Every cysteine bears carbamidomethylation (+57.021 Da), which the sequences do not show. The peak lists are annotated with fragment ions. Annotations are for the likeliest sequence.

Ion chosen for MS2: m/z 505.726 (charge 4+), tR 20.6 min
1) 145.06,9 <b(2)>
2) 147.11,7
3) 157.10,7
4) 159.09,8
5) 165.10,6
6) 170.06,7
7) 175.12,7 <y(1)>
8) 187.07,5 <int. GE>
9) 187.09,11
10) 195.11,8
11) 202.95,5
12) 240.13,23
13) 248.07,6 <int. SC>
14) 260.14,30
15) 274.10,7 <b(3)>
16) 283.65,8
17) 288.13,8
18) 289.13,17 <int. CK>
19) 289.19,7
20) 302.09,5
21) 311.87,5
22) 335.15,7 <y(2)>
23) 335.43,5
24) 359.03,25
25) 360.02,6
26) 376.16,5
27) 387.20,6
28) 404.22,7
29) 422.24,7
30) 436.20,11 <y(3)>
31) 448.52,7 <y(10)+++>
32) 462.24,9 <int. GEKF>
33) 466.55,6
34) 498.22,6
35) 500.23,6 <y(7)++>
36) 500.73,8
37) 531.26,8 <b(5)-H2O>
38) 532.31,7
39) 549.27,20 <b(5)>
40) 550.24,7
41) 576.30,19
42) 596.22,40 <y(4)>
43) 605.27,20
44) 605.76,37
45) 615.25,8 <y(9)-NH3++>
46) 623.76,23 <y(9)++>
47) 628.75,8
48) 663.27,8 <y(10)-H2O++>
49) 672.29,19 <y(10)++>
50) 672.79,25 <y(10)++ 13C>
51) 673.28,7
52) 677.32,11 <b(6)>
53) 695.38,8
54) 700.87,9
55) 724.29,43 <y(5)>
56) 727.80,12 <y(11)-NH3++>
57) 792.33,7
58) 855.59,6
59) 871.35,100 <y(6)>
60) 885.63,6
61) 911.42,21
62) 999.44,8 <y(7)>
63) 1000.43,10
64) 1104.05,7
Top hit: SGEKFQPSCKFQCTCR - secure, 99%
PTMs: only the fixed ones | Monoisotopic mass: 2018.8761 Da | Share of listed intensity explained: 51% | Taxon: Homo sapiens | Neutral mass: 2018.875 Da

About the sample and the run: The sample was obtained from Homo sapiens. Sample conditions: material: urine; method: MStern blot, Q Exactive, 75 min gradient, DDA. Digest: trypsin. Peptide fragmentation: HCD.